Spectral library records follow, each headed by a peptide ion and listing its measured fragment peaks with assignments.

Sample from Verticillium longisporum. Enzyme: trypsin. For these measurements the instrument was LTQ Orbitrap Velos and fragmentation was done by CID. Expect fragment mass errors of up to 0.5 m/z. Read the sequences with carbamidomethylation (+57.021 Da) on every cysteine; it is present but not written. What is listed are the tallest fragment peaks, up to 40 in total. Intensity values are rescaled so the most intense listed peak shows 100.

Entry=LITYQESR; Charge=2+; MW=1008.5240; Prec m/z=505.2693
#m/e	I	Ion
175.16	4.6	y1
199.19	9.2	a2
227.14	12.6	b2
228.35	6.7
248.28	6.3
261.94	6.4
328.33	9.0	b3
331.23	9.8
391.53	14.6	y3
392.39	5.1
444.63	6.2
448.83	6.8	y7++
456.20	5.0
459.26	16.7
473.21	13.1	b4-H2O
475.27	4.3
482.74	7.5
487.15	38.6
488.12	16.5
492.86	4.9
493.70	4.2
495.88	58.6
496.61	91.2	p-H2O++
498.71	4.6
519.26	6.7	y4
534.31	4.6
551.21	4.9
572.35	4.4
591.69	4.0
601.16	4.9
619.54	17.9	b5
656.43	9.9
662.21	6.5
666.28	8.5
682.62	8.0	y5
762.41	5.7
782.44	40.8
783.48	100.0	y6
822.54	4.1
896.69	4.1	y7
Posterior probability: 0.99